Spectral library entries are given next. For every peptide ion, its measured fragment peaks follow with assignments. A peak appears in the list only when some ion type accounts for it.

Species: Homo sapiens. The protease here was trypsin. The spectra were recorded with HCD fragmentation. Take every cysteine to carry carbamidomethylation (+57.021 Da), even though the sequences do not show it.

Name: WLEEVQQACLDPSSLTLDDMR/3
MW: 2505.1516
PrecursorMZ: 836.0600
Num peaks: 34
101.072 8 imm. Q
102.056 5 imm. E
104.054 6 imm. M
133.043 21 imm. C(cam)
159.092 8 imm. W
175.119 16 y1
272.175 16 a2
300.169 6 b2
306.160 41 y2
389.148 9 int. CLD
421.185 8 y3
429.215 6 b3
460.186 5 int. ACLD
510.254 4 y9-H2O++
536.210 7 y4
558.255 8 b4
567.776 24 y10++
629.324 8 a5
649.297 16 y5
657.326 9 b5
673.321 8 y12-NH3++
750.347 48 y6
785.379 8 b6
863.423 17 y7
913.438 6 b7
950.456 26 y8
984.473 17 b8
1019.490 5 y9-H2O
1037.489 23 y9
1116.514 14 y10-H2O
1134.544 100 y10
1239.569 13 b10-H2O
1249.573 10 y11
1345.640 14 y12-NH3
Posterior probability: 99%